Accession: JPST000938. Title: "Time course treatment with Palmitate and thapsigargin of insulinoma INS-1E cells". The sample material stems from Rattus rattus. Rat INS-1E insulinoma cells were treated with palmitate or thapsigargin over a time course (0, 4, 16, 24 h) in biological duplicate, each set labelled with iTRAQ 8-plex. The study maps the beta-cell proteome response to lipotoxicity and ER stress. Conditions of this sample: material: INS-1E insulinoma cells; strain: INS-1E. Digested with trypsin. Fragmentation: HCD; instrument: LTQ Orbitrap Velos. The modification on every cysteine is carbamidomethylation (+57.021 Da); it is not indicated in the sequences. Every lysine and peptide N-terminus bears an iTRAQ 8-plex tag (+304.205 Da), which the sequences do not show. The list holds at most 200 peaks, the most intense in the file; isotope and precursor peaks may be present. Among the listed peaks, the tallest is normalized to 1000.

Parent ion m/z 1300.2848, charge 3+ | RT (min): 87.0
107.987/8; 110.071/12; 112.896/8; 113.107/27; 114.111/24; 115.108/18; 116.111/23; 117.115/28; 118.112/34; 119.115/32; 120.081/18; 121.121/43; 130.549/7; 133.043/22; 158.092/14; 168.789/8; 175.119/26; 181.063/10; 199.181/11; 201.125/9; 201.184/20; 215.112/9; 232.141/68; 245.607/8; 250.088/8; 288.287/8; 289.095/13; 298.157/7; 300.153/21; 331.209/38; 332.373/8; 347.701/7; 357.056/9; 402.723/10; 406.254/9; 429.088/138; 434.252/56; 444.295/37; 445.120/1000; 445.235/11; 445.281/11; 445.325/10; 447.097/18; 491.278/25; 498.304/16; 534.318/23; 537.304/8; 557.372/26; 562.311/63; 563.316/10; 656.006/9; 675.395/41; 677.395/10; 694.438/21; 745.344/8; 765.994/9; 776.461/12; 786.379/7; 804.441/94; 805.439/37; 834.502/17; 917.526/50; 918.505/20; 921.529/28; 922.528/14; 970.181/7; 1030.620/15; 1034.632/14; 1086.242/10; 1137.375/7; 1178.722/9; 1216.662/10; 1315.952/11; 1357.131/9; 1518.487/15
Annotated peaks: y1 (175.119), y2 (232.141), y3 (331.209), y4 (444.295), y5 (557.372), y6 (694.438), b1 (434.252), b2 (491.278), b3 (562.311), b4 (675.395), b5 (804.441), b6 (917.526), b7 (1030.620), b9 (1216.662), y1-NH3 (158.092), y2-NH3 (215.112), y8-CH4SO (834.502), y9-CH4SO (921.529), a1 (406.254), a3 (534.318), int LAD (300.153), immonium H (110.071), immonium C(cam) (133.043), tag reporter (113.107), tag reporter (114.111), tag reporter (115.108), tag reporter (116.111), tag reporter (117.115), tag reporter (118.112), tag reporter (119.115), tag reporter (121.121), b3 isotope (563.316), b5 isotope (805.439), y9-CH4SO isotope (922.528)
Leading candidate: EGALELLADLCENM[+15.9949]DNAADFCQLSGM[+15.9949]HLLVGR, 0.90
PTMs: oxidation on M14 and oxidation on M26
Chemical formula: C156[13C]7H264N45[15N]O56S4
Theoretical neutral mass: 3897.8312 Da
Share of listed intensity explained: 40%
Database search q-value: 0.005
Source protein: Hsp70-binding protein 1 (Hspbp1, Q6IMX7)
Order not shown by the fragments: A8-D9, L10-M26